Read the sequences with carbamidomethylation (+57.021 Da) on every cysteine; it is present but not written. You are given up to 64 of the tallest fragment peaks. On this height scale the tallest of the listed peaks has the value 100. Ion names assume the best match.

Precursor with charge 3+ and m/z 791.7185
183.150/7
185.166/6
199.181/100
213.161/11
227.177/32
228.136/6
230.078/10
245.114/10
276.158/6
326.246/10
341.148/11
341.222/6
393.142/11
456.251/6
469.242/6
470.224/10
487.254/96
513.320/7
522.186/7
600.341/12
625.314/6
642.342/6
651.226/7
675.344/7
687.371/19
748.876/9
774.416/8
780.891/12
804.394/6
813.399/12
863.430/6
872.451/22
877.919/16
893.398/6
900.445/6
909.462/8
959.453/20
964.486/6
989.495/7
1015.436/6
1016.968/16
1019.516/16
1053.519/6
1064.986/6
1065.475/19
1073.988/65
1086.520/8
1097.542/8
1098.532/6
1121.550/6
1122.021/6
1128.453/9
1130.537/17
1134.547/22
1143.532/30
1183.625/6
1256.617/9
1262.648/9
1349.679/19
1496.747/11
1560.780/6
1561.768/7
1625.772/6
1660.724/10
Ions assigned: 276.158 -> y(2) +EK, 487.254 -> y(4) +PN, 600.341 -> y(5) +L, 687.371 -> y(6) +S, 872.451 -> y(8) +GQ, 1019.516 -> y(9) +F, 1134.547 -> y(10) +D, 1262.648 -> y(11) +K, 1349.679 -> y(12) +S, 675.344 -> y(12)(2+), 1496.747 -> y(13) +F, 748.876 -> y(13)(2+), 813.399 -> y(14)(2+) +E, 877.919 -> y(15)(2+) +E, 959.453 -> y(16)(2+) +Y, 1016.968 -> y(17)(2+) +D, 1073.988 -> y(18)(2+) +N, 1130.537 -> y(19)(2+) +I, 227.177 -> b(2) +II, 341.222 -> b(3) +N, 456.251 -> b(4) +D, 469.242 -> y(4)-H2O, 470.224 -> y(4)-NH3, 804.394 -> y(14)-H2O(2+), 1064.986 -> y(18)-H2O(2+), 1065.475 -> y(18)-NH3(2+), 1122.021 -> y(19)-NH3(2+), 199.181 -> a(2), 228.136 -> internal-IN, 230.078 -> internal-ND, 341.148 -> internal-PNE, 393.142 -> internal-NDY, 522.186 -> internal-NDYE
Suggested sequence: IINDYEEFSKDFGQSLPNEK - 99%
Theoretical neutral mass: 2372.1172 Da
Intensity explained: 72%
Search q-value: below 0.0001
Protein match: Isoform 6 of Caspase-8 (CASP8, Q14790-6)
Position in protein: 174-193
Species: Homo sapiens

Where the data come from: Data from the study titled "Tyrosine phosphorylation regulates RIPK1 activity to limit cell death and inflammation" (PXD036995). The material is from Homo sapiens. The sample: strain: HEK293T; material: cells; genotype: overexpression of Flag-tagged human RIPK1; treatment: anti-Flag pull-down of Flag-RIPK1; extract: anti-Flag immunoprecipitate, in-gel tryptic digest. enzyme=trypsin. How were the spectra acquired? On Orbitrap Fusion, using HCD.